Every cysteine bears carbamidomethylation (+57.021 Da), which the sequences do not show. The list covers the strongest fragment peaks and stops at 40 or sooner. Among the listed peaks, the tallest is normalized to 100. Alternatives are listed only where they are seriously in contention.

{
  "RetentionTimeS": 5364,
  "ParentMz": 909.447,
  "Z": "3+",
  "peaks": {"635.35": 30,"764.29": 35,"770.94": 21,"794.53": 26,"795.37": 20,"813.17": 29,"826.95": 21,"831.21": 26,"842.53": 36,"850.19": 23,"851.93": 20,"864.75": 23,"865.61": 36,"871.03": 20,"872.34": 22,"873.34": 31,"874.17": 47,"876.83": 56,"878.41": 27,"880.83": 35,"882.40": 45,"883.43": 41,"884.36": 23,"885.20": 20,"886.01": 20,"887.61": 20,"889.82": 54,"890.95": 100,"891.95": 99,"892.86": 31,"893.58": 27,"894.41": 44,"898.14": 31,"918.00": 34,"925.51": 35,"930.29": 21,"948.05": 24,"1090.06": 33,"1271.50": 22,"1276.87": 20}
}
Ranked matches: {"NASENDEELREYSLQALESFLLR": "high"}
Modifications: none
Chemical formula: C117H184N32O43
Monoisotopic mass: 2725.3195 Da
Explained intensity: 19%
Bonds covered: 6 of 22
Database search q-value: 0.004
Neutral mass: 2725.319 Da
Order taken from the database: N1-A2, S3-Q15, F20-R23
Peak assignments:
889.82  b15^2
764.29  y6
925.51  b16^2
1090.06  b19^2
635.35  y5
872.34  b8-17
1271.50  y21^2
1276.87  y11 or b22^2

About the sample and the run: Digestion of the proteins employed trypsin. The experiment used CID for fragmentation. Fragment masses are of low resolution, good to about 0.5 m/z.